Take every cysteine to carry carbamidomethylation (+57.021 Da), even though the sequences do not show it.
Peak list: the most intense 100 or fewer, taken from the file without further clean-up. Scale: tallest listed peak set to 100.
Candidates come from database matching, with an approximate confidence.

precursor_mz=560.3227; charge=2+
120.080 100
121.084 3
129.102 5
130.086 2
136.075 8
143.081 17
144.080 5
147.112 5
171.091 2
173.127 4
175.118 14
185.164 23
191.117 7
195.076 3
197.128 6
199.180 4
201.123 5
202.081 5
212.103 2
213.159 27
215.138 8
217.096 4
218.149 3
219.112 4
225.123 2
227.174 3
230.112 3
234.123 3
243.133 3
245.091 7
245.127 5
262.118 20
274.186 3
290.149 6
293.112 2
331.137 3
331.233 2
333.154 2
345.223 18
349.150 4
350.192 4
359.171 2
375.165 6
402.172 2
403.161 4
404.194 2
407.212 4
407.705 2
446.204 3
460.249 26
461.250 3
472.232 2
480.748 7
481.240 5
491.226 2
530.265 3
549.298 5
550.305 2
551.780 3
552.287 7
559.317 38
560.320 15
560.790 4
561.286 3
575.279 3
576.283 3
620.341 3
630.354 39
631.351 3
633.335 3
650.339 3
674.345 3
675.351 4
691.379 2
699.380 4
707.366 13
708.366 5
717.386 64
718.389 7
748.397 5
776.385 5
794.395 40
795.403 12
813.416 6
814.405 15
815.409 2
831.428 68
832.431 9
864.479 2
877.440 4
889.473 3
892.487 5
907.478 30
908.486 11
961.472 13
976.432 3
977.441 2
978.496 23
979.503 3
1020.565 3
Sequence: VLISGTSSLSR
Reliability: almost certain
Theoretical neutral mass: 1118.6295 Da
Explained intensity: 23%
Backbone bonds with an ion: 7 of 10
From protein: Microtubule-associated protein homolog maph-1.1 (maph-1.1, P91859)
Protein positions: 189-199
Taxon: Caenorhabditis elegans
Order taken from the database: S7-S10
What each peak is: [(175.118, "y1+"), (185.164, "a2+"), (213.159, "b2+"), (245.127, "y2-NH3+"), (549.298, "y5+"), (550.305, "y5+ iso1"), (560.320, "p++"), (650.339, "y6+"), (707.366, "y7+"), (708.366, "y7+ iso1"), (776.385, "y8-H2O+"), (794.395, "y8+"), (795.403, "y8+ iso1"), (889.473, "y9-H2O+"), (907.478, "y9+"), (908.486, "y9+ iso1"), (1020.565, "y10+")]

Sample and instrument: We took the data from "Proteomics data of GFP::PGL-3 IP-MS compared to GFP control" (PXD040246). The analysed material came from Caenorhabditis elegans. Sample details: material: embryos; treatment: heat stress (26 °C); extract: GFP-Trap immunoprecipitation. Protease for the digest: trypsin. MS instrument: Orbitrap Exploris 480 | fragmentation: HCD.